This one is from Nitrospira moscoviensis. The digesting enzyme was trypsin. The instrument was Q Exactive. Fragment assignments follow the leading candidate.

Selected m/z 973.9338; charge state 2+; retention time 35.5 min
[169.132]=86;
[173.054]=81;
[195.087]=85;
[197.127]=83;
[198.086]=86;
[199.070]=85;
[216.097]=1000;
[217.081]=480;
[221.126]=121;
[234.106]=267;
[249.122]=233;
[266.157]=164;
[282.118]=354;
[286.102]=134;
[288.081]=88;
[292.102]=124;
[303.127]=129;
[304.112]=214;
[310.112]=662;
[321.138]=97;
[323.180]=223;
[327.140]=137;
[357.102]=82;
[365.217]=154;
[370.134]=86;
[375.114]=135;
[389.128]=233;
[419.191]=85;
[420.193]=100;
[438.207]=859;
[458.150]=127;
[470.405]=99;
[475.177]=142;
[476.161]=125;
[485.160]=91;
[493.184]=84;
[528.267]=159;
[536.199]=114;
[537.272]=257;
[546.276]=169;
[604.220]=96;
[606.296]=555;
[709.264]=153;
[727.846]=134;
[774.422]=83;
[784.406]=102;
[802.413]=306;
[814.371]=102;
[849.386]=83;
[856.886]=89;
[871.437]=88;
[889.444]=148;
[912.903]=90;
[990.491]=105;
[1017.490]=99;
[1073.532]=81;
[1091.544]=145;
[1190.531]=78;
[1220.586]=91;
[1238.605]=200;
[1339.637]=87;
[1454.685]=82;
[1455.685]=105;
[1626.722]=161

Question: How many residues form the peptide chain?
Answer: It has 19 residues.

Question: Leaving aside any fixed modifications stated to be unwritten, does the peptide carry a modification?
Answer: Yes, the peptide bears deamidation on N1.

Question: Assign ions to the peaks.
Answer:
y2: 234.106
y3: 321.138
y5: 493.184
y7: 709.264
b2: 173.054
b3: 310.112
b4: 438.207
b6: 606.296
b8: 802.413
b9: 889.444
b10: 990.491
b11: 1091.544
b11++: 546.276
b12: 1238.605
b13: 1339.637
b14: 1454.685
b14++: 727.846
b16: 1626.722
y2-H2O: 216.097
y2-NH3: 217.081
y3-H2O: 303.127
y3-NH3: 304.112
y5-H2O: 475.177
y5-NH3: 476.161
b3-H2O: 292.102
b4-H2O: 420.193
b8-H2O: 784.406
b9-H2O: 871.437
b11-H2O: 1073.532
b11-H2O++: 537.272
b12-H2O: 1220.586
b18-NH3++: 912.903
a3: 282.118
a8: 774.422
int PV-CO: 169.132
int GH: 195.087
int PV: 197.127
int TF-CO: 221.126
int TF: 249.122
int HK: 266.157
int DGD: 288.081
int GHK: 323.180
int PAPV: 365.217
int DGDS: 375.114
int TDGD: 389.128
b14 13C: 1455.685

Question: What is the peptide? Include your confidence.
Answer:
1. N(+0.98)GHKPAPVSTTFTDGDSQS [secure, 98%]

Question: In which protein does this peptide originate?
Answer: Uncharacterized protein (NITMOv2_4574, A0A0K2GK18), residues 227 to 245.

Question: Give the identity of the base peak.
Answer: The ion y2-H2O accounts for m/z 216.097: the last 2 residues (QS), charge 1+ after loss of water.

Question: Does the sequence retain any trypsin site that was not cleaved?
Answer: No site was missed.

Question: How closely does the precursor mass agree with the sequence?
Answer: Compared with the calculated m/z (973.9400), the error amounts to -6.3 ppm.